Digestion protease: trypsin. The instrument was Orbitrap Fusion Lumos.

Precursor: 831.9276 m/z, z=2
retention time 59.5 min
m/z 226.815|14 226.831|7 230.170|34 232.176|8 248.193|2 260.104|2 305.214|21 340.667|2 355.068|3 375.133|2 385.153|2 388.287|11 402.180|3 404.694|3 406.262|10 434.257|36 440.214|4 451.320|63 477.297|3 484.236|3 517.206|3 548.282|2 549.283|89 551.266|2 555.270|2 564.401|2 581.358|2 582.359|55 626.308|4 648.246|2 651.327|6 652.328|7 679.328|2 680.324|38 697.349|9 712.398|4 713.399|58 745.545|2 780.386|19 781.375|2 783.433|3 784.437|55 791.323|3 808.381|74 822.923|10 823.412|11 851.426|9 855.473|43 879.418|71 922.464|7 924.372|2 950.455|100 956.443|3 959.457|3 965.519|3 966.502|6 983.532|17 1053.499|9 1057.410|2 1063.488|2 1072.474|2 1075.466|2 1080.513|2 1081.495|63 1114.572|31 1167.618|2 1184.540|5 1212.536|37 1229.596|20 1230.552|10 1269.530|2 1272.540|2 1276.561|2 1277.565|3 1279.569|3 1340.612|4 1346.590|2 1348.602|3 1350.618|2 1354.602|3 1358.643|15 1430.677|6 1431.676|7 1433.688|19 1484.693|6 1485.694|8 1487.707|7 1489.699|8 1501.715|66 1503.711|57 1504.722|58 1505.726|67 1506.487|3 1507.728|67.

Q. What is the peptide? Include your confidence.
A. (+304.21)-EDMQAAMMK(+304.21), 99%

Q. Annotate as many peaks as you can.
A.
* 451.320 = y1
* 582.359 = y2
* 713.399 = y3
* 784.437 = y4
* 855.473 = y5
* 983.532 = y6
* 1114.572 = y7
* 1229.596 = y8
* 434.257 = b1
* 549.283 = b2
* 680.324 = b3
* 808.381 = b4
* 879.418 = b5
* 950.455 = b6
* 1081.495 = b7
* 1212.536 = b8
* 966.502 = y6-NH3
* 1063.488 = b7-H2O
* 406.262 = a1
* 652.328 = a3
* 780.386 = a4
* 851.426 = a5
* 922.464 = a6
* 1053.499 = a7
* 1184.540 = a8
* 822.923 = p-H2O²⁺
* 823.412 = p-NH3²⁺
* 260.104 = int. MQ
* 375.133 = int. DMQ
* 402.180 = int. MQAA
* 305.214 = intact tag

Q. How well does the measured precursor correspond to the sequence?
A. Calc. m/z 831.9291, error -1.8 ppm.

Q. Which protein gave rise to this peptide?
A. Peptidyl-prolyl cis-trans isomerase (fkpA, Q6MK44), residues 74 to 82.

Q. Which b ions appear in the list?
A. b1, b2, b3, b4, b5, b6, b7 and b8.

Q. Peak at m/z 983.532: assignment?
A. Identity of m/z 983.532: y6 - the last 6 residues (QAAMMK), charge 1+.